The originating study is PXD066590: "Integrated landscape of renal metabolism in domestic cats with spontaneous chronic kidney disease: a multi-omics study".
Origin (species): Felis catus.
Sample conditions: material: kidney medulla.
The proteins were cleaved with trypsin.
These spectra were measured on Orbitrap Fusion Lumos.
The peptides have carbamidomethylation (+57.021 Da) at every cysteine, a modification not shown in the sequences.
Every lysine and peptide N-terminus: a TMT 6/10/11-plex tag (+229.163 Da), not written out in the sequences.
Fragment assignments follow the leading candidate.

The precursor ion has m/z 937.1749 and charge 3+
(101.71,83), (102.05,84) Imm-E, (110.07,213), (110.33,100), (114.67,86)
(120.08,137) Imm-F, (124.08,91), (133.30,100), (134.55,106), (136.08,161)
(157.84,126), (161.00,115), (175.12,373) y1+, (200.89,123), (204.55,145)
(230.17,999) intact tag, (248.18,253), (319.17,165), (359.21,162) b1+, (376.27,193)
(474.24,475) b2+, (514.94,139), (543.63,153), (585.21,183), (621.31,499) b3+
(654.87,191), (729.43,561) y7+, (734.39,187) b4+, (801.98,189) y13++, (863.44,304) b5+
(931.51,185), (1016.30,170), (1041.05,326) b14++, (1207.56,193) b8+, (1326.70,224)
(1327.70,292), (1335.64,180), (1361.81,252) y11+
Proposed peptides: {"EDFLEQSEQLFGAKPVSLTGR": 0.99}
Mods: only the fixed ones
Calculated mass: 2808.5064 Da
Precursor error: -1.2 ppm
Intensity explained: 56%
Cleavages seen: 9 of 20
Species: Felis catus
Measured neutral mass: 2808.503 Da
Stretches of unproven order: Q6-E8, Q9-L10, F11-K14, P15-G20